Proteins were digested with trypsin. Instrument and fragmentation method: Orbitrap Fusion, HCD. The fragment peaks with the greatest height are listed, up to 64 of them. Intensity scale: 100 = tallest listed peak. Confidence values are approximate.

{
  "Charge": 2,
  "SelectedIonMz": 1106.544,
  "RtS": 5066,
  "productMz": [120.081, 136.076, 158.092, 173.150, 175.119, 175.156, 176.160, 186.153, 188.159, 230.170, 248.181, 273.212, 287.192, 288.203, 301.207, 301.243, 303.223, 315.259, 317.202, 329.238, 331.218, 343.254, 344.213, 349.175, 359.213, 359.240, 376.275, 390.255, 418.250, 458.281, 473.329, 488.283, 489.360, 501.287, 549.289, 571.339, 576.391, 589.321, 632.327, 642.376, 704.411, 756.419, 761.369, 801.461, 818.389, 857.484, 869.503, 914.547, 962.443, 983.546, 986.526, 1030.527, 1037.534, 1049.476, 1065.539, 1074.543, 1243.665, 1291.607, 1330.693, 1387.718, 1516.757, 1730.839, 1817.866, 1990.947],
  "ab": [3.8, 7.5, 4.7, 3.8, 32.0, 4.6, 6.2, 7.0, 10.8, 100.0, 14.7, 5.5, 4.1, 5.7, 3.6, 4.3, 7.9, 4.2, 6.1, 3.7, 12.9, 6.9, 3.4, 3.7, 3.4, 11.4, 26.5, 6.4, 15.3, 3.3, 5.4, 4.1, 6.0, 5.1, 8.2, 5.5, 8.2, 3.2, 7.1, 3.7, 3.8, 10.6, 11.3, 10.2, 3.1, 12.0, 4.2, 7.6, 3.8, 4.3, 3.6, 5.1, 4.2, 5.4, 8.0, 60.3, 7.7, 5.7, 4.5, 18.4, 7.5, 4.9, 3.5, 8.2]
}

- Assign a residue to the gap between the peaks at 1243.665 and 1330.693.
  The gap is 87.028, which matches serine (S), residue mass 87.032.

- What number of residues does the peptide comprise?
  Residue count: 18.

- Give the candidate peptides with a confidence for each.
  (tmt)-TSMM(ox)EGSGSLEQQLEALR
Confidence in the match: 0.98
Next best: nothing close

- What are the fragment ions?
  158.092 -> y(1)-NH3+, 175.119 -> y(1)+, 230.170 -> whole tag, 288.203 -> y(2)+, 303.223 -> a(1)+, 331.218 -> b(1)+, 359.240 -> y(3)+, 390.255 -> a(2)+, 418.250 -> b(2)+, 488.283 -> y(4)+, 549.289 -> b(3)+, 632.327 -> b(4)-CH4SO+, 761.369 -> b(5)-CH4SO+, 818.389 -> b(6)-CH4SO+, 857.484 -> y(7)+, 962.443 -> b(8)-CH4SO+, 986.526 -> y(8)+, 1049.476 -> b(9)-CH4SO+, 1074.543 -> p-CH4SO++, 1243.665 -> y(11)+, 1291.607 -> b(11)-CH4SO+, 1330.693 -> y(12)+, 1387.718 -> y(13)+, 1516.757 -> y(14)+, 1730.839 -> y(16)-CH4SO+, 1817.866 -> y(17)-CH4SO+